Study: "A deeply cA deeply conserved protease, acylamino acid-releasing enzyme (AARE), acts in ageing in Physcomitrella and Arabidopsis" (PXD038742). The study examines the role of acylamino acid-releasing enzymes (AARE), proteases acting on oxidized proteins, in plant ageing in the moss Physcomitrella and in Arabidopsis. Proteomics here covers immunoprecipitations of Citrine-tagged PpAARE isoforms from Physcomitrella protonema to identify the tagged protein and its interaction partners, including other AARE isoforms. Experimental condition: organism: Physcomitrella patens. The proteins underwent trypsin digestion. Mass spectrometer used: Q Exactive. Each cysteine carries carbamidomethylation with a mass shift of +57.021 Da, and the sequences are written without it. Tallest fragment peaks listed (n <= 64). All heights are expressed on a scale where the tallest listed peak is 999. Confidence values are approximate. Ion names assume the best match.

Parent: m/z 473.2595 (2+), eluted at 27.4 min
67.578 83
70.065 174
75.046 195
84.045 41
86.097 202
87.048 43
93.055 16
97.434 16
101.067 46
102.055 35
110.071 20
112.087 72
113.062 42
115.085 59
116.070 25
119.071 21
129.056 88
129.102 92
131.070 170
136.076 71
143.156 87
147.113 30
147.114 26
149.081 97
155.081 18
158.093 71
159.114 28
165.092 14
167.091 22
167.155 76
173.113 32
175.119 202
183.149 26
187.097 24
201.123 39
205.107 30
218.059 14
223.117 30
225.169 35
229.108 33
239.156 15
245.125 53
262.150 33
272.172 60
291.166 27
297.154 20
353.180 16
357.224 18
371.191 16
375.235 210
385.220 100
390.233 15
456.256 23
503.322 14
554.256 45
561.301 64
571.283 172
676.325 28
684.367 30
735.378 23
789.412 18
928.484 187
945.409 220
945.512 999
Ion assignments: 175.119 y1; 262.150 y2; 375.235 y3; 561.301 y5; 676.325 y6; 789.412 y7; 385.220 b3; 456.256 b4; 571.283 b5; 684.367 b6; 158.093 y1-NH3; 245.125 y2-NH3; 554.256 b5-NH3; 357.224 a3; 945.512 p; 86.097 L/I immonium; 112.087 R-NH3 immonium
Proposed peptides:
- RLDADLSR: 0.99
Modified residues: none | Chemical formula: C38H68N14O14 | Calculated monoisotopic mass: 944.5039 Da | Precursor error: +0.5 ppm | Intensity explained: 48% | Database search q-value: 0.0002 | From protein: Uncharacterized protein (LOC112288657, A0A2K1JV93) | Residues: 634-641 | Order not fixed by the main ion series: none